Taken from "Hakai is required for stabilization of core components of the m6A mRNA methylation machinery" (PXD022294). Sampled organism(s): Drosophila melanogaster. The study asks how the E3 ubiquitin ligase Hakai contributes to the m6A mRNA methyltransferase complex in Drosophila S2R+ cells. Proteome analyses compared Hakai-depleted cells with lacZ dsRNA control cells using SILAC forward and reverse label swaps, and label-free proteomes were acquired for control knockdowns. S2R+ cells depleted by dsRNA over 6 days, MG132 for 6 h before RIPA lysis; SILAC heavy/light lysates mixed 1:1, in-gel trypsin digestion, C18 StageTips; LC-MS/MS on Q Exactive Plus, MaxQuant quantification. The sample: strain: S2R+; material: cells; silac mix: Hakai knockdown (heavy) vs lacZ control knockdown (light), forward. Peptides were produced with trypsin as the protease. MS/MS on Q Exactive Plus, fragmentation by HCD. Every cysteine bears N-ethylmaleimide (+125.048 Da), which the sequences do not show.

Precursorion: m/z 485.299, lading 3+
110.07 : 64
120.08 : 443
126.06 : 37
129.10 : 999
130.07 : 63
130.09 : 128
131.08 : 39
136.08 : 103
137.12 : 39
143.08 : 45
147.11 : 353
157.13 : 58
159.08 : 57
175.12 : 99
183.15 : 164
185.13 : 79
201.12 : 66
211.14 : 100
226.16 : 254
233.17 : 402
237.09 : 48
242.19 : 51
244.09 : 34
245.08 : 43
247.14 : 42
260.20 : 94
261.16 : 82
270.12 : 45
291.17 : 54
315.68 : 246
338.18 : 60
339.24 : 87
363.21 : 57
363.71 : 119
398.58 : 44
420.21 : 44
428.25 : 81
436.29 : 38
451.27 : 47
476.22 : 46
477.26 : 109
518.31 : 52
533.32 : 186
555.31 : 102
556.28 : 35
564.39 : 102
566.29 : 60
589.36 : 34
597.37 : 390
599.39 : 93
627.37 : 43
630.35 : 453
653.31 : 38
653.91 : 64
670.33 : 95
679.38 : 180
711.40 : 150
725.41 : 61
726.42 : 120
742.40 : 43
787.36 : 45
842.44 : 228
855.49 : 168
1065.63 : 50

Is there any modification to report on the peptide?
No reportable modification.

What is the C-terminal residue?
Lysine (K)

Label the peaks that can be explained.
147.11	y1
291.17	y3
420.21	y4
630.35	y6
315.68	y6²⁺
855.49	y8
428.25	y8²⁺
1065.63	y10
533.32	y10²⁺
597.37	y11²⁺
398.58	y11³⁺
653.91	y12²⁺
261.16	b2
599.39	b5
129.10	y1-H2O
130.09	y1-NH3
233.17	a2
183.15	int(PL-CO)
211.14	int(PL)
226.16	int(KP)
242.19	int(IK)
339.24	int(IKP)
436.29	int(KPLP)
120.08	imm(F)

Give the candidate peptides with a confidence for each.
FIKPLPKPIEGSK (prob. 99%)